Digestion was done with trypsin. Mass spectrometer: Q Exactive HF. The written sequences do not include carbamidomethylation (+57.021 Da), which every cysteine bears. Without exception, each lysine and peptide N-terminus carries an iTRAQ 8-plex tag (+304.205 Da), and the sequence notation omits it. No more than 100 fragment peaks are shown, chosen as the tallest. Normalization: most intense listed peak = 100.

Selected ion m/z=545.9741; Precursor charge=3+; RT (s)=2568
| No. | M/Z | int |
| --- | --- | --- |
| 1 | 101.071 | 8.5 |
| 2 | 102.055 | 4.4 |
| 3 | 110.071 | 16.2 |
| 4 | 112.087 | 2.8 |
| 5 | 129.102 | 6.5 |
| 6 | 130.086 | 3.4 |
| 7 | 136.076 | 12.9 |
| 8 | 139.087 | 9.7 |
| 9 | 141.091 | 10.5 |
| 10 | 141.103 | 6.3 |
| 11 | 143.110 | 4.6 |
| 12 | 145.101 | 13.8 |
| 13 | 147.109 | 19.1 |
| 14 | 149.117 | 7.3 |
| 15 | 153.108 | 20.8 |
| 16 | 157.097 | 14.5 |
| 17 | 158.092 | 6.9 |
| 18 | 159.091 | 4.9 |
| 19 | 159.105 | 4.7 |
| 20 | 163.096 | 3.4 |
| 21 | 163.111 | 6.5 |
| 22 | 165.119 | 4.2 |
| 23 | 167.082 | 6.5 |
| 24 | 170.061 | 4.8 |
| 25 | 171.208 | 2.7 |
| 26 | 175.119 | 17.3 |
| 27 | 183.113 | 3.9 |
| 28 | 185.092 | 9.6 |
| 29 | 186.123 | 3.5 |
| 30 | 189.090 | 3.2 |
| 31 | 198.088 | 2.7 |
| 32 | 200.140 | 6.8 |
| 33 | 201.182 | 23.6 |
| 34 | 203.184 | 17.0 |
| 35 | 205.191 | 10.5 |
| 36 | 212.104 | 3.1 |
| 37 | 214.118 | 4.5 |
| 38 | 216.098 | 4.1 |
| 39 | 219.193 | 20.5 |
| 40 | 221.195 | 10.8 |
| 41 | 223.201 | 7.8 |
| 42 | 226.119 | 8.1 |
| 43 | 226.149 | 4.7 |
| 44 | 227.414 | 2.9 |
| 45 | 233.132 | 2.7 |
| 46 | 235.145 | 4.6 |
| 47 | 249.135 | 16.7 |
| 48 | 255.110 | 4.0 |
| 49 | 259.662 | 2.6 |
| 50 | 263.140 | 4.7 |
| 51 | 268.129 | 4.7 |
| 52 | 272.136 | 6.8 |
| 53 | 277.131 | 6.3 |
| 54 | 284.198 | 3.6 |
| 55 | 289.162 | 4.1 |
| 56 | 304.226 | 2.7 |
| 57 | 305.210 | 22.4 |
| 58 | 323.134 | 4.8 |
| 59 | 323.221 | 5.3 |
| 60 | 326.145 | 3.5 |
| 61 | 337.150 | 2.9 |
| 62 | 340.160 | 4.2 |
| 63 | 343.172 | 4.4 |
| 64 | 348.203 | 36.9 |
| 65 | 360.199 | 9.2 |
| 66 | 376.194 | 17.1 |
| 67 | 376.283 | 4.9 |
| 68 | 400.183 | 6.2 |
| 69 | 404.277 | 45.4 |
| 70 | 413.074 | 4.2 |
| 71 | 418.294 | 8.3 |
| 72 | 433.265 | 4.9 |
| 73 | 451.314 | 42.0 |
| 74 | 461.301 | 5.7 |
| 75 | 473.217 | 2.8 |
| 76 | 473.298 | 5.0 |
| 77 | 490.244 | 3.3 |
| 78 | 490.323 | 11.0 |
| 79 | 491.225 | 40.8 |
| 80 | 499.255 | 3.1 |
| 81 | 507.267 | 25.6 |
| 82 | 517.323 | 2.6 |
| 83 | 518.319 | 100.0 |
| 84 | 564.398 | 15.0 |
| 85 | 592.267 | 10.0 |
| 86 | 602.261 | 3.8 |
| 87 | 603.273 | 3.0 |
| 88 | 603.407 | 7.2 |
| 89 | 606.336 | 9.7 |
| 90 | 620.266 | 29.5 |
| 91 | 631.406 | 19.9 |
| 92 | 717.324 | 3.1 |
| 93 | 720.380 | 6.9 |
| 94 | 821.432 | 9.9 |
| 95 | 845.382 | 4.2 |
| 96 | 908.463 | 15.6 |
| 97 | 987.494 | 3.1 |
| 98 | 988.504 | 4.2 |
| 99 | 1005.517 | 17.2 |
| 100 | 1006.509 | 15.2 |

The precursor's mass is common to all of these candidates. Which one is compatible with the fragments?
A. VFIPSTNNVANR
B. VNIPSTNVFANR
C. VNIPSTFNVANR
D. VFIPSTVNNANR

B, which is VNIPSTNVFANR. b and y ions matched to peaks: 4 for A, 12 for B, 10 for C and 4 for D.

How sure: firm
Marked peaks: [(175.119, "y1"), (289.162, "y2"), (360.199, "y3"), (507.267, "y4"), (606.336, "y5"), (720.380, "y6"), (821.432, "y7"), (908.463, "y8"), (1005.517, "y9"), (404.277, "b1"), (518.319, "b2"), (631.406, "b3"), (158.092, "y1-17"), (272.136, "y2-17"), (343.172, "y3-17"), (490.244, "y4-17"), (987.494, "y9-18"), (988.504, "y9-17"), (376.283, "a1"), (490.323, "a2"), (603.407, "a3"), (400.183, "internal PSTN"), (499.255, "internal PSTNV"), (112.087, "R-17 immonium")]